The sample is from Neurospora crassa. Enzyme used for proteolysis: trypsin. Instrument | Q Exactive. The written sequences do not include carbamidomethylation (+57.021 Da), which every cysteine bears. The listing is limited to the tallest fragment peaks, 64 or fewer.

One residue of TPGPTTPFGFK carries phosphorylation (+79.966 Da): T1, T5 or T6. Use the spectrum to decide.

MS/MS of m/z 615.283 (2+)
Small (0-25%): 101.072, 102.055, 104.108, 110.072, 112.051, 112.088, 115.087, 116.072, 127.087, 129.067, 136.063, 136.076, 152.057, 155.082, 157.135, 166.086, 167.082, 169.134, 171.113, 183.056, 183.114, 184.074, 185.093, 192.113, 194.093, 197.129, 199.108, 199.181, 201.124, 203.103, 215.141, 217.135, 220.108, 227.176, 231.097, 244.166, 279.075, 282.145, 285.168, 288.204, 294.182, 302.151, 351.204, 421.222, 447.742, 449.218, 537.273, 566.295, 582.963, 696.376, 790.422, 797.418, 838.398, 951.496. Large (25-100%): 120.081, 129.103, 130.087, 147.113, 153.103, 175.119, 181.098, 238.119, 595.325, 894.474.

The ions y8++ at 447.742, y8 at 894.474 and y9 at 951.496 fit T1 and not T5. The assignment to T1 agrees with y8++ at 447.742, y8 at 894.474 and y9 at 951.496, while the assignment to T6 does not. The residue carrying it is T1: T[+79.9663]PGPTTPFGFK.

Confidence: 0.99
Peak assignments: b3-H3PO4 238.12; y1-H2O 129.10; imm F 120.08; y5 595.33; y1 147.11; y8 894.47; b2-H3PO4 181.10; y1-NH3 130.09; precursor-H3PO4++ 566.30; y9 951.50; y3 351.20; internal PG 155.08; y8++ 447.74; y6 696.38; internal PT-CO 171.11; internal TT 203.10; y7 797.42; internal PG-CO 127.09; y2 294.18; internal PFGF 449.22; b2 279.08; internal PT 199.11; internal PFG 302.15; internal TT-H2O 185.09; b6-H3PO4 537.27